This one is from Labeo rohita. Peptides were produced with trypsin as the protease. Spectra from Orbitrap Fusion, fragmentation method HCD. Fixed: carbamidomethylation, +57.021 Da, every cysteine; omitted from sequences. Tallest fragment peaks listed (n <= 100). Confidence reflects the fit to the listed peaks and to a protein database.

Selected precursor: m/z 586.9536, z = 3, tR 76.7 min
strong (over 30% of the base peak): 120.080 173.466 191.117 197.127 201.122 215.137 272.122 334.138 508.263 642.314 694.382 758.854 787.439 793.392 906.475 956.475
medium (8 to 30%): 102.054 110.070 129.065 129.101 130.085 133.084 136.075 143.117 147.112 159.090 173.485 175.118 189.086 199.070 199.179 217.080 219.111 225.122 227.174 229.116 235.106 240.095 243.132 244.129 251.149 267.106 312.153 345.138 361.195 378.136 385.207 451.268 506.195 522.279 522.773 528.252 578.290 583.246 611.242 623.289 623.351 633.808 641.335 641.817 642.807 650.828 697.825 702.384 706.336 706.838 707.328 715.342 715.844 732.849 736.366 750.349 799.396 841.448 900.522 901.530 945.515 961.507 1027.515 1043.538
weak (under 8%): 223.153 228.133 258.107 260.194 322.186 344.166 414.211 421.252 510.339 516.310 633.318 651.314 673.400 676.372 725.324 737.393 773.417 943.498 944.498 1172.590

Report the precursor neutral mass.
That works out to 1757.839 Da: (m/z − 1.00728) × 3.

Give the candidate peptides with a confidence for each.
ELSEQEHLGLDFWR
Assignment confidence: 99%

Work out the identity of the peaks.
175.12: y(1)
361.20: y(2)
508.26: y(3)
623.29: y(4)
312.15: y(4) 2+
736.37: y(5)
793.39: y(6)
906.48: y(7)
1043.54: y(8)
522.28: y(8) 2+
1172.59: y(9)
650.83: y(10) 2+
715.34: y(11) 2+
758.85: y(12) 2+
243.13: b(2)
344.17: y(2)-NH3
641.82: y(10)-H2O 2+
642.31: y(10)-NH3 2+
706.34: y(11)-H2O 2+
706.84: y(11)-NH3 2+
750.35: y(12)-NH3 2+
225.12: b(2)-H2O
102.05: a(1)
215.14: a(2)
189.09: int. SE-CO
199.07: int. SE-H2O
201.12: int. LS
217.08: int. SE
223.15: int. HL-CO
229.12: int. LD
240.10: int. EQ-H2O
251.15: int. HL
258.11: int. EQ
267.11: int. EH
345.14: int. SEQ
110.07: immonium H
120.08: immonium F
159.09: immonium W
715.84: y(11) 2+ M+1
Looks chimeric with: FADFATTVFR/2 at m/z 587.80, with b(2) 219.11, y(2) 322.19, b(3) 334.14, y(3) 421.25, y(5) 623.35, y(6) 694.38, y(7) 841.45, y(8) 956.48, y(9) 1027.52